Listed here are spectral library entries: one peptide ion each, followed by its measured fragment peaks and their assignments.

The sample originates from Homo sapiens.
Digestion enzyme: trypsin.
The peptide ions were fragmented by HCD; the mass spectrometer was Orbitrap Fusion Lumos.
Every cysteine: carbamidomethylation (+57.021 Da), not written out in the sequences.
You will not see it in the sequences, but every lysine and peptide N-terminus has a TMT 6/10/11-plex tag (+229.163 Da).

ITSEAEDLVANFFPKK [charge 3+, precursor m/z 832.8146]
110.071[16];
116.189[5];
120.080[31] imm(F);
136.075[15];
159.092[9];
166.299[4];
169.133[7];
178.332[60];
197.129[5];
207.753[5];
211.144[6];
212.101[5];
230.170[67] tag ion;
236.213[6];
248.181[7];
304.250[5];
313.246[5];
314.193[5];
315.260[12] a1+;
316.115[7] internal AED;
319.849[5];
343.255[26] b1+;
376.277[30] y1+;
415.797[29] y3++;
416.290[6];
430.733[9];
444.306[11] b2+;
447.258[5];
473.329[12];
480.312[7];
488.245[14];
489.332[19] y4++;
496.297[12];
544.789[29];
562.861[10] y5++;
578.713[6];
594.323[11];
610.851[6];
619.888[16] y6++;
627.380[9];
655.408[21] y7++;
657.413[10];
660.376[31] b4+;
666.347[6];
672.456[6];
673.449[7];
674.068[6];
675.470[10];
676.461[6];
704.940[7] y8++;
727.893[6];
731.414[21] b5+;
760.414[8];
761.495[11];
792.427[7];
826.817[8] prec-H2O+++;
827.139[36] prec-NH3+++;
830.586[78] y3+;
846.972[7];
860.462[15] b6+;
882.995[7];
883.512[7] y11++;
918.516[6];
919.027[8] y12++;
975.486[100] b7+;
977.652[32] y4+;
1018.526[6];
1061.090[6] b15++;
1077.594[10] y15++;
1088.568[44] b8+;
1089.592[8];
1124.736[10] y5+;
1134.138[8];
1170.163[16];
1170.658[26];
1187.637[30] b9+;
1238.768[20] y6+;
1239.788[8];
1258.662[16] b10+;
1309.802[24] y7+;
1614.467[7]
P(correct): 99%